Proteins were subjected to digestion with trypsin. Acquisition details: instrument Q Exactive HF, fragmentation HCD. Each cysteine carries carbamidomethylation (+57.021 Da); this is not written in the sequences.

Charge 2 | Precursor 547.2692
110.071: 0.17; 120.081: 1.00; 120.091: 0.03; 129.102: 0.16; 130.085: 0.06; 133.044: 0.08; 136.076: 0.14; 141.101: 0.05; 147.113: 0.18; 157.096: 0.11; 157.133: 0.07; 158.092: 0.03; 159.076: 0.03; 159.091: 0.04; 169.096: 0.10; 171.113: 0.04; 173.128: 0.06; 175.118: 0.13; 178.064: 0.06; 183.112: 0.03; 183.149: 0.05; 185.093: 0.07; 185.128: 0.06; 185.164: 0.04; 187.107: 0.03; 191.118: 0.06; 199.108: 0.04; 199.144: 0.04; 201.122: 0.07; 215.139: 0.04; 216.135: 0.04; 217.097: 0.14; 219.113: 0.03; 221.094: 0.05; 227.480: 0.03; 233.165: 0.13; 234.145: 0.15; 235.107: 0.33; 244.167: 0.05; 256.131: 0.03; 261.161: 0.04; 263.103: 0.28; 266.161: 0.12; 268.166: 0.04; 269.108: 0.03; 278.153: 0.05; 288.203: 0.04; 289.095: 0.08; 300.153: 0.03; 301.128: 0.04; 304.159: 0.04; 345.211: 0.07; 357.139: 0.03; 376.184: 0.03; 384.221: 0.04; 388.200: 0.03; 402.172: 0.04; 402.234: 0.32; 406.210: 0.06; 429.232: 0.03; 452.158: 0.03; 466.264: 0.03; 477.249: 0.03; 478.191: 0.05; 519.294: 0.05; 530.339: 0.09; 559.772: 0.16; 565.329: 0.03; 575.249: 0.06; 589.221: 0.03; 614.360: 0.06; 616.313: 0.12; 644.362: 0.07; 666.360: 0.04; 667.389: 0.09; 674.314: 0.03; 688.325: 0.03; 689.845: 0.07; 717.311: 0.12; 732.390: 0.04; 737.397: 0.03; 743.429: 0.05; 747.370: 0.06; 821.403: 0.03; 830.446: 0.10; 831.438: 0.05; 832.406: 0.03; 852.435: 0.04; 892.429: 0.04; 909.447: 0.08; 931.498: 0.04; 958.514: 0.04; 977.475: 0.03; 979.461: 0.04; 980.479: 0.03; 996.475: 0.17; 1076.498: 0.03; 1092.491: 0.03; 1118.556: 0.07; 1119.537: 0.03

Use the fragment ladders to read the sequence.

Precursor m/z 547.2692, charge 2+, neutral mass 1092.524 Da.

Here is the y series, read from the C-terminus and starting from water plus a proton (19.018):
y1 147.113: +128.095 = K
y2 278.153: +131.040 = M
y3 406.210: +128.057 = Q
y4 519.294: +113.084 = L/I
y5 666.360: +147.066 = F
y6 737.397: +71.037 = A
y7 852.435: +115.038 = D
y8 909.447: +57.012 = G
y9 996.475: +87.028 = S
Interval from the last y ion to the full peptide (MH+): 97.06 = P

b series | from N-terminus | start H+ (1.007):
b2 185.093: +184.086 = a gap that could be P + S
b4 357.139: +172.046 = a gap that could be D + G
b6 575.249: +218.110 = a gap that could be A + F
b7 688.325: +113.076 = L/I
Step from the last b ion to MH+ less water: 387.20 = an unresolved gap

PSGDAFIQMK is the matched peptide, and its calculated mass is 1092.527 Da. The ladders do not distinguish L from I.

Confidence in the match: firm, 99%
Assignments: 147.113 = y1 | 278.153 = y2 | 406.210 = y3 | 519.294 = y4 | 666.360 = y5 | 737.397 = y6 | 852.435 = y7 | 909.447 = y8 | 996.475 = y9 | 185.093 = b2 | 357.139 = b4 | 575.249 = b6 | 688.325 = b7 | 129.102 = y1-H2O | 130.085 = y1-NH3 | 388.200 = y3-H2O | 892.429 = y8-NH3 | 979.461 = y9-NH3 | 157.096 = a2 | 120.081 = imm(F)